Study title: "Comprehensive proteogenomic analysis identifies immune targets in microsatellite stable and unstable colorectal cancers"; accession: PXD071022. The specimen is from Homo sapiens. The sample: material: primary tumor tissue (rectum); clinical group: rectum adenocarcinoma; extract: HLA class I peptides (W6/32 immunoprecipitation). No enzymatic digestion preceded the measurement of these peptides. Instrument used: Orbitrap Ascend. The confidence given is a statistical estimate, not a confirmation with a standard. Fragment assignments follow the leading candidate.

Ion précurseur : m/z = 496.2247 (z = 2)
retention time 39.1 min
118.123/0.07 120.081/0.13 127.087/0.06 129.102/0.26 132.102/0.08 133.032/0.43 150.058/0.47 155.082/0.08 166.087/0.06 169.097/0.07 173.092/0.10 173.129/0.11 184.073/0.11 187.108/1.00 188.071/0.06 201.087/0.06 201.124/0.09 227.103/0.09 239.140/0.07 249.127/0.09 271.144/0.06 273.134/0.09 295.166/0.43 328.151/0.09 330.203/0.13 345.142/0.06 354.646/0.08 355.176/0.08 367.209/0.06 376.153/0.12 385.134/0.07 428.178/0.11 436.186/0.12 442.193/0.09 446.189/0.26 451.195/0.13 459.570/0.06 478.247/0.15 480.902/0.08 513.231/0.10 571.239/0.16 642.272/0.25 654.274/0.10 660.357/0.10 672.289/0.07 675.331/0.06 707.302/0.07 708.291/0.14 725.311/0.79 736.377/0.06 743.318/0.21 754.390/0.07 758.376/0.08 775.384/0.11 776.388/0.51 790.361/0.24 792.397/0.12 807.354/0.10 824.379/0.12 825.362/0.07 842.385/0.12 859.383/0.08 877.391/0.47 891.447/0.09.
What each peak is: 150.058 y1 | 249.127 y2 | 169.097 b2 | 513.231 b5 | 642.272 b6 | 743.318 b7 | 842.385 b8 | 725.311 b7-H2O | 824.379 b8-H2O | 825.362 b8-NH3 | 328.151 int. PET | 345.142 int. ETN | 442.193 int. PETN | 446.189 int. TNET | 571.239 int. PETNE
Assignment: APETNETVM
Confidence in the match: 99%
Other candidates: none in contention
Error: +2.1 ppm
Share of listed intensity explained: 29%
Cleavages seen: 5 of 8
Species: Homo sapiens
Precursor neutral mass: 990.435 Da